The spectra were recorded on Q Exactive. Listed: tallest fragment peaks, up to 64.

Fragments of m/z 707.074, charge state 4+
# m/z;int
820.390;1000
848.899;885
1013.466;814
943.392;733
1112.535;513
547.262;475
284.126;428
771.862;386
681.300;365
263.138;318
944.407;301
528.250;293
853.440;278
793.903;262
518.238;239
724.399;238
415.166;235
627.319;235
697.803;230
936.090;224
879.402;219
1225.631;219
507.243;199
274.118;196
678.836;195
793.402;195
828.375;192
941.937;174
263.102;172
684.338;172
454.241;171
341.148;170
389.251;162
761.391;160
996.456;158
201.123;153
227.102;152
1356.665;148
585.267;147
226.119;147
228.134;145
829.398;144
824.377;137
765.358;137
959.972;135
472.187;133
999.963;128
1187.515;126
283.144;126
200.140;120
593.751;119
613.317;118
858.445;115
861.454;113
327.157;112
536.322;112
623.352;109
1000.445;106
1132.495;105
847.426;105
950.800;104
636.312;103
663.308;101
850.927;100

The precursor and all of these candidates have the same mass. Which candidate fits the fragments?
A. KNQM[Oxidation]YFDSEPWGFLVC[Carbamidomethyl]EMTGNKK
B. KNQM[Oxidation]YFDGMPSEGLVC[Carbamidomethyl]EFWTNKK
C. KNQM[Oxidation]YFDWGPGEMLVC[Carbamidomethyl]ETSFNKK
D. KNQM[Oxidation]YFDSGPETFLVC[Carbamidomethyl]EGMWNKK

C, peptide KNQM[Oxidation]YFDWGPGEMLVC[Carbamidomethyl]ETSFNKK. In terms of matched b and y ions, the counts are 8 for A, 10 for B, 23 for C and 8 for D.

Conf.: almost certain, 99%
Identified fragments: 226.119 b(2)-NH3, 263.102 int(FD), 284.126 int(PGE), 341.148 b(5) 2+, 389.251 y(3), 415.166 int(PGEM), 454.241 b(4)-CH4SO, 507.243 y(8) 2+, 518.238 b(4), 528.250 int(PGEML), 536.322 y(4), 547.262 y(14) 3+, 593.751 b(9) 2+, 613.317 y(10) 2+, 623.352 y(5), 627.319 int(PGEMLV), 678.836 y(11) 2+, 681.300 b(5), 724.399 y(6), 771.862 y(13) 2+, 820.390 y(14) 2+, 828.375 b(6), 848.899 y(15) 2+, 853.440 y(7), 879.402 b(7)-CH4SO, 941.937 y(16) 2+, 943.392 b(7), 944.407 b(7) iso1, 996.456 y(8)-NH3, 1013.466 y(8), 1112.535 y(9), 1225.631 y(10), 1356.665 y(11)